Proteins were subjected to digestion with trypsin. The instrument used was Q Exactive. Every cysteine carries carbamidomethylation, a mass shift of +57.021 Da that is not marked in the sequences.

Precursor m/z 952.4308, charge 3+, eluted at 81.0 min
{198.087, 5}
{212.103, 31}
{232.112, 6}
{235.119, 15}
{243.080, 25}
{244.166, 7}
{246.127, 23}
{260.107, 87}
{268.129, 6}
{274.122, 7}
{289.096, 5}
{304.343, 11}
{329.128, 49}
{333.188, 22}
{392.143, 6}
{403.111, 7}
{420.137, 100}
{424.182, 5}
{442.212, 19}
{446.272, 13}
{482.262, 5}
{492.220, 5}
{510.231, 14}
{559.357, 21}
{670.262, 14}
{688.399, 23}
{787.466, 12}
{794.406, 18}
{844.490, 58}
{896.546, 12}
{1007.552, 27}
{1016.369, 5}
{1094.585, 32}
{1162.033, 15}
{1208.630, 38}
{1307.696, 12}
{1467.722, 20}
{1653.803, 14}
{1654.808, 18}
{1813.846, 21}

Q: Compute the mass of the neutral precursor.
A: 2854.271 Da, which is the difference m/z − 1.00728 multiplied by 3.

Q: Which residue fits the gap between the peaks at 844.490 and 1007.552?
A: It works out to 163.062, which fits tyrosine (Y) (residue mass 163.063).

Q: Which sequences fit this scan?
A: MQCLPSTSHCWCVNSYGVELLGTR
Reliability: almost certain

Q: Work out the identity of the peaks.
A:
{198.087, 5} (unassigned)
{212.103, 31} (unassigned)
{232.112, 6} (a2)
{235.119, 15} (unassigned)
{243.080, 25} (b2-NH3)
{244.166, 7} (unassigned)
{246.127, 23} (internal CL-CO)
{260.107, 87} (b2)
{268.129, 6} (unassigned)
{274.122, 7} (internal CL)
{289.096, 5} (internal QC)
{304.343, 11} (unassigned)
{329.128, 49} (unassigned)
{333.188, 22} (y3)
{392.143, 6} (a3)
{403.111, 7} (b3-NH3)
{420.137, 100} (b3)
{424.182, 5} (unassigned)
{442.212, 19} (unassigned)
{446.272, 13} (y4)
{482.262, 5} (unassigned)
{492.220, 5} (unassigned)
{510.231, 14} (internal PSTSH)
{559.357, 21} (y5)
{670.262, 14} (internal PSTSHC)
{688.399, 23} (y6)
{787.466, 12} (y7)
{794.406, 18} (unassigned)
{844.490, 58} (y8)
{896.546, 12} (unassigned)
{1007.552, 27} (y9)
{1016.369, 5} (unassigned)
{1094.585, 32} (y10)
{1162.033, 15} (y20^2+)
{1208.630, 38} (y11)
{1307.696, 12} (y12)
{1467.722, 20} (y13)
{1653.803, 14} (y14)
{1654.808, 18} (y14 iso1)
{1813.846, 21} (y15)

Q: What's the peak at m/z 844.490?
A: At m/z 844.490 the ion is y8, which denotes the last 8 residues (GVELLGTR), charge 1+.

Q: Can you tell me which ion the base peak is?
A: m/z 420.137 is assigned as b3, that is, the first 3 residues (MQC), charge 1+.

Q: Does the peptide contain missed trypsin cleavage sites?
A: No site was missed.

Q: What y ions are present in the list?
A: y3, y4, y5, y6, y7, y8, y9, y10, y11, y12, y13, y14, y15 and y20.